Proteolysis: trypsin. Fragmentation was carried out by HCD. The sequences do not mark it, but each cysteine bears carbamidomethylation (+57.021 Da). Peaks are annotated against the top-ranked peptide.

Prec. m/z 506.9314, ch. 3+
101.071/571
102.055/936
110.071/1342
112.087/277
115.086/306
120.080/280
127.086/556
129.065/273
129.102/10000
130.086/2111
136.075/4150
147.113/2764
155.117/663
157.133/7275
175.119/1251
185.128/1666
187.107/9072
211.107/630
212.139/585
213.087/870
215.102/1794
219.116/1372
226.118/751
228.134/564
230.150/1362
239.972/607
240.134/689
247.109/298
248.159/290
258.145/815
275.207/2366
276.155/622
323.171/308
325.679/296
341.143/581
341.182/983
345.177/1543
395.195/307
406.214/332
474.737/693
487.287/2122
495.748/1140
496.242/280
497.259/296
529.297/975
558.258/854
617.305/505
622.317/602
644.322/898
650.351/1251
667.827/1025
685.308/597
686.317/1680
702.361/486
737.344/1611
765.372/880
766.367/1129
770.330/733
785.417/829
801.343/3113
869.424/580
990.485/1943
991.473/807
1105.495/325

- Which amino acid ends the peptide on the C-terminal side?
  Lysine, symbol K.

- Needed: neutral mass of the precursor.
  Evaluating 3 × (m/z − 1.00728) gives 1517.772 Da.

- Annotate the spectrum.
  147.113: y1
275.207: y2
487.287: y4
650.351: y5
325.679: y5(2+)
765.372: y6
990.485: y8
495.748: y8(2+)
1105.495: y9
617.305: y10(2+)
667.827: y11(2+)
185.128: b2
529.297: b5
869.424: b8
129.102: y1-H2O
130.086: y1-NH3
187.107: y3-NH3(2+)
157.133: a2
212.139: internal TK-H2O
213.087: internal DP
226.118: internal PQ
230.150: internal TK
341.143: internal DPQ
341.182: internal KDP
345.177: internal TKD
101.071: imm Q
136.075: imm Y

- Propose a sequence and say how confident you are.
  #1 ALTKDPQDYPDKK [99%]

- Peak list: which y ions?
  y1, y2, y4, y5, y6, y8, y9, y10 and y11.